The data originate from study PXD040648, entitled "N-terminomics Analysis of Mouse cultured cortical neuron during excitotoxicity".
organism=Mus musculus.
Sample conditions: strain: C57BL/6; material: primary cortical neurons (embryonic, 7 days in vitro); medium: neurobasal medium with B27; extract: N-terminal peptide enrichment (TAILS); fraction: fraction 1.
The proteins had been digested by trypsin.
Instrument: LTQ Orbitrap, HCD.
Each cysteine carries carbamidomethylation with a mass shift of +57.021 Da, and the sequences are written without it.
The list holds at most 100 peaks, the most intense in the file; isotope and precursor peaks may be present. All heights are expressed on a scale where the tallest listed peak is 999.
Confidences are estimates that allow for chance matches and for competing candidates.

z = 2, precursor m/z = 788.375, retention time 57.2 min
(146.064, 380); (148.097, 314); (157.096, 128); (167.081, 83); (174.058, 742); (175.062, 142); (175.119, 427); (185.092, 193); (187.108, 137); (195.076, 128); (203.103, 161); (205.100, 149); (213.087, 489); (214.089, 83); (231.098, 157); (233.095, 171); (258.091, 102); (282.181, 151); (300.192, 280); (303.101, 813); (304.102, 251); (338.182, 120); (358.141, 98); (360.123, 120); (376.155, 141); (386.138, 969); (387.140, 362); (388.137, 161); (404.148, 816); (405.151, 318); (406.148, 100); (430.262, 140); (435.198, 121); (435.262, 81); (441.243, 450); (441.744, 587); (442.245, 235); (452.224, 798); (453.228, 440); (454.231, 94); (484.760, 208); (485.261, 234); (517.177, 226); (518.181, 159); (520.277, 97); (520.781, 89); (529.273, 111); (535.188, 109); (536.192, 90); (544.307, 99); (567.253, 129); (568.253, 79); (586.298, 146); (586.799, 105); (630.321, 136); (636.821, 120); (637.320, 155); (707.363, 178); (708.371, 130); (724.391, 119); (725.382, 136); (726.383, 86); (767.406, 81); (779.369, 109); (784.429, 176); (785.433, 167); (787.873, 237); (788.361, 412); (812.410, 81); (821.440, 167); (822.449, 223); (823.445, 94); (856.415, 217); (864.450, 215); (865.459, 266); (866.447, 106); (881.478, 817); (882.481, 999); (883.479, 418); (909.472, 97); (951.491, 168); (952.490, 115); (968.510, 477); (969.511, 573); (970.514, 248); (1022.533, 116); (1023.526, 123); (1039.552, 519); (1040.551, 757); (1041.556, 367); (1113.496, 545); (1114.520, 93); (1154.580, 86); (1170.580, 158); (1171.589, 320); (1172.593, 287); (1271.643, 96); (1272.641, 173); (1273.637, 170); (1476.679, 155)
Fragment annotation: 175.12 -> y1 +R, 529.27 -> y4 +PQE, 630.32 -> y5 +T, 856.42 -> y7 +PE, 1113.50 -> y9 +PC, 1476.68 -> y12 +SLY, 187.11 -> b2 +(+28.03)-AS, 300.19 -> b3 +L, 282.18 -> b3-H2O, 779.37 -> precursor-H2O^2+
Potential peptides:
1) (+28.03)-ASLYPCPETPQER - 40%
Neutral mass: 1574.735 Da